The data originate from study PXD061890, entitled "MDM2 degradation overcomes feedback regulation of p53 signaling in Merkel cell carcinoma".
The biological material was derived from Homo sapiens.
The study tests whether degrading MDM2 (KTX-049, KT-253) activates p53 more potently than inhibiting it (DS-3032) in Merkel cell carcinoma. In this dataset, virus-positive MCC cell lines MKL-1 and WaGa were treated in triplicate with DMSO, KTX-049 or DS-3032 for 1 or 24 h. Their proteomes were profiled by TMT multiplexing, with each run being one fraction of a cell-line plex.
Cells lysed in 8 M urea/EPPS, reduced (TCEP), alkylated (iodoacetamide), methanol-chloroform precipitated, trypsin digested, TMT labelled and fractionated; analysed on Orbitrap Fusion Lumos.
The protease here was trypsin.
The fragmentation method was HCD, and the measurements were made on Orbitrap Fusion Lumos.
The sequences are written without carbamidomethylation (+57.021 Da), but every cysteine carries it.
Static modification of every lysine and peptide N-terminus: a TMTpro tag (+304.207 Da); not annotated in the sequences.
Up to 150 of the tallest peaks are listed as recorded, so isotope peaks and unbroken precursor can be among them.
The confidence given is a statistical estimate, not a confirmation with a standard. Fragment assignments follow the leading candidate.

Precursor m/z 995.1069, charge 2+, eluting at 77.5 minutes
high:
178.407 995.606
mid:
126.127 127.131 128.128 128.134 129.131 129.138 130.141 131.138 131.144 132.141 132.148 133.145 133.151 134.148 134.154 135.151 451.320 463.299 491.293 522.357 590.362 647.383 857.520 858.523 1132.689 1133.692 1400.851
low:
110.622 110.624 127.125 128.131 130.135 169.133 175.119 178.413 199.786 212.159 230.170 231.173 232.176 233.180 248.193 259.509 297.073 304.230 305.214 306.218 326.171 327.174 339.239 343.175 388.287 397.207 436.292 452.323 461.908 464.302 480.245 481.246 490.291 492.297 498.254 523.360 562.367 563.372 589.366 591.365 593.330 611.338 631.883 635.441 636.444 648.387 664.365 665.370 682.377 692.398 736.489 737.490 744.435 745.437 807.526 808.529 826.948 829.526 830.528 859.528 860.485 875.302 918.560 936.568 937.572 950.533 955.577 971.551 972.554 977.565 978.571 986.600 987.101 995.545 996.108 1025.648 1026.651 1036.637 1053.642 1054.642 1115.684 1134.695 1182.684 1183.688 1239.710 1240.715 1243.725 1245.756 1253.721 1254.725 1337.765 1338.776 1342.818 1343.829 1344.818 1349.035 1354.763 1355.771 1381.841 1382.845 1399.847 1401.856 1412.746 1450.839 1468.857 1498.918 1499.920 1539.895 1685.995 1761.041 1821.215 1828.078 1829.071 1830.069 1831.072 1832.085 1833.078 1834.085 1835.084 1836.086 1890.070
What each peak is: 451.320: y1 +K, 522.357: y2 +A, 635.441: y3 +L, 736.489: y4 +T, 807.526: y5 +A, 936.568: y6 +E, 1132.689: y8 +PV, 1342.818: y10 +PL, 1399.847: y11 +G, 1498.918: y12 +V, 491.293: b1 +W, 590.362: b2 +V, 647.383: b3 +G, 744.435: b4 +P, 857.520: b5 +L, 1053.642: b7 +PV, 1182.684: b8 +E, 1253.721: b9 +A, 1354.763: b10 +T, 918.560: y6-H2O, 1381.841: y11-H2O, 463.299: a1, 562.367: a2, 829.526: a5, 1025.648: a7, 986.600: precursor-NH3^2+, 326.171: PVE internal, 397.207: PVEA internal, 498.254: PVEAT internal, 611.338: PVEATL internal, 305.214: whole tag, 126.127: reporter ion, 127.125: reporter ion, 127.131: reporter ion, 128.128: reporter ion, 128.131: reporter ion, 128.134: reporter ion, 129.131: reporter ion, 129.138: reporter ion, 130.135: reporter ion, 130.141: reporter ion, 131.138: reporter ion, 131.144: reporter ion, 132.141: reporter ion, 132.148: reporter ion, 133.145: reporter ion, 133.151: reporter ion, 134.148: reporter ion, 134.154: reporter ion, 135.151: reporter ion, 306.218: whole tag 13C, 327.174: PVE internal 13C, 452.323: y1 13C, 464.302: a1 13C, 492.297: b1 13C, 523.360: y2 13C, 563.372: a2 13C, 591.365: b2 13C, 636.444: y3 13C, 648.387: b3 13C, 737.490: y4 13C, 745.437: b4 13C, 808.529: y5 13C, 830.528: a5 13C, 858.523: b5 13C, 859.528: b5 13C2, 937.572: y6 13C, 987.101: precursor-NH3^2+ 13C, 1026.651: a7 13C, 1133.692: y8 13C, 1134.695: y8 13C2, 1183.688: b8 13C, 1382.845: y11-H2O 13C
Sequence: WVGPLPVEATLAK
Conf.: 99%
Formula: C82[13C]14H155N17[15N]4O23
Theoretical neutral mass: 1988.1956 Da
Mass error: +1.8 ppm
Share of listed intensity explained: 66%
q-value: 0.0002
Taxon: Homo sapiens
Observed mass: 1988.199 Da